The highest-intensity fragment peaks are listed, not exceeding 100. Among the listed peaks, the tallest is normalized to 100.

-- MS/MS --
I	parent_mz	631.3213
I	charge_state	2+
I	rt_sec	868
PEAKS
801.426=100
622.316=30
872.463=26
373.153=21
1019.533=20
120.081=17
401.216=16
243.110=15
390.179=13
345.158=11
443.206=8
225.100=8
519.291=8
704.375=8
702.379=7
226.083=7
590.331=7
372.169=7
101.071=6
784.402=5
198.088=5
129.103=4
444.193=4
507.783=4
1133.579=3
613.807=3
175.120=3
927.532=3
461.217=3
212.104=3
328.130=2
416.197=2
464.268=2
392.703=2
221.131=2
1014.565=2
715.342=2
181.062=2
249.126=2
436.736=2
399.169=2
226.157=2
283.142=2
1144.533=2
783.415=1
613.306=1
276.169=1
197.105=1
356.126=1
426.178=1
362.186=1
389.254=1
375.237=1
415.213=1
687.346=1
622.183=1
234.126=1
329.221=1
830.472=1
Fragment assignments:
mz,ion
101.071,a1
120.081,F immonium
175.120,y1
212.104,int(PN)
225.100,b2-H2O
226.083,b2-NH3
243.110,b2
276.169,y2
283.142,int(APN)
362.186,a3
372.169,b3-H2O
373.153,b3-NH3
375.237,y3
390.179,b3
392.703,y8-NH3(2+)
401.216,y8(2+)
436.736,y9(2+)
443.206,b4-H2O
444.193,b4-NH3
461.217,b4
519.291,y5
590.331,y6
622.316,parent-H2O(2+)
687.346,y7-NH3
704.375,y7
783.415,y8-H2O
784.402,y8-NH3
801.426,y8
872.463,y9
1019.533,y10
1133.579,y11
Assignment: QNFAPNAGSVTR - confident, 99%
PTMs: none | Precursor error: +5.5 ppm | Share of listed intensity explained: 83% | Bond coverage: 10 of 11 | Precursor neutral mass: 1260.628 Da | Residues the ladder does not order: G8-S9
Apparently also in the isolation window: TFSPKPTDITR [z=2] - b2 249.126, y3 389.254, y6 702.379, y8 927.532, y9 1014.565

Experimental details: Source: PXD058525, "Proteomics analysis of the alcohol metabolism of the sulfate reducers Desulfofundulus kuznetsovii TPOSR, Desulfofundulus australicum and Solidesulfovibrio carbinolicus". Sample details: material: cells; genotype: wild type; treatment: electron donor: ethanol; dose: 20 mM; medium: sulfate basal medium with cobalt and vitamin B12; time: mid-exponential phase. Enzymatic digestion was performed using trypsin. Spectra were acquired by HCD fragmentation; the instrument was Orbitrap Exploris 480.